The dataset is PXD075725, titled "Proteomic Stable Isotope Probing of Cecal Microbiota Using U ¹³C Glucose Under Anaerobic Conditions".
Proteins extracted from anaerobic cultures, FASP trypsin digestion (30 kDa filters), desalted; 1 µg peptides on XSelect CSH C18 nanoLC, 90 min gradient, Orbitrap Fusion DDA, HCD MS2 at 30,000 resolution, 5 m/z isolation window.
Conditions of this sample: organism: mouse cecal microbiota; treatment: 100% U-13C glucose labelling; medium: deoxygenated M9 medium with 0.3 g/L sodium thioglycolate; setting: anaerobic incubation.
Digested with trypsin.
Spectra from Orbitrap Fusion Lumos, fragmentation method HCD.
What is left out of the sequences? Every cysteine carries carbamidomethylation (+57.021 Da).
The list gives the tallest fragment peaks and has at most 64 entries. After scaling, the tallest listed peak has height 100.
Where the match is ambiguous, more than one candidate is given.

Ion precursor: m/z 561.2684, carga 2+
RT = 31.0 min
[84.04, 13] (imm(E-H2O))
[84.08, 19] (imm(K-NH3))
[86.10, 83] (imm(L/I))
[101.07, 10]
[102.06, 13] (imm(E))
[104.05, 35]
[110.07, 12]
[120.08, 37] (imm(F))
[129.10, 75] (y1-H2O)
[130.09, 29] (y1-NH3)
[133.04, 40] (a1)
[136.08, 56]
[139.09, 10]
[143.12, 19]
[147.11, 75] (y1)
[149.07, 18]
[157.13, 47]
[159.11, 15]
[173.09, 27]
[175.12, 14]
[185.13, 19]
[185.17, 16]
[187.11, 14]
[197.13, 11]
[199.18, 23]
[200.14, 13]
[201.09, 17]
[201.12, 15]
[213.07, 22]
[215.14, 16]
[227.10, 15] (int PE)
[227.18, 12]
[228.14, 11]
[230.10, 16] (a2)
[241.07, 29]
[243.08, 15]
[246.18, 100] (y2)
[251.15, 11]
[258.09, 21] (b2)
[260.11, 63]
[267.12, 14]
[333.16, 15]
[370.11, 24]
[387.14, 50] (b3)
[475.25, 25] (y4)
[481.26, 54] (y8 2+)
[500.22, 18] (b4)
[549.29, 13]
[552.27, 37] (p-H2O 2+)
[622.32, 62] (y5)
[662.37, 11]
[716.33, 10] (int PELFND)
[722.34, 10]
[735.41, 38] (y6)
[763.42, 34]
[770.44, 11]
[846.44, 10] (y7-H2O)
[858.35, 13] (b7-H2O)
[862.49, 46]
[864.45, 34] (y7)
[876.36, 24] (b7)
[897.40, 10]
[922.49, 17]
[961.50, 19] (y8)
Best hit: CPELFNDVK
Est. probability: 0.99
Modifications: only the fixed ones; Chemical formula: C49H76N12O16S; Matched intensity: 55%; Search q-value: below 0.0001; Residues whose order the peaks leave open: N6-D7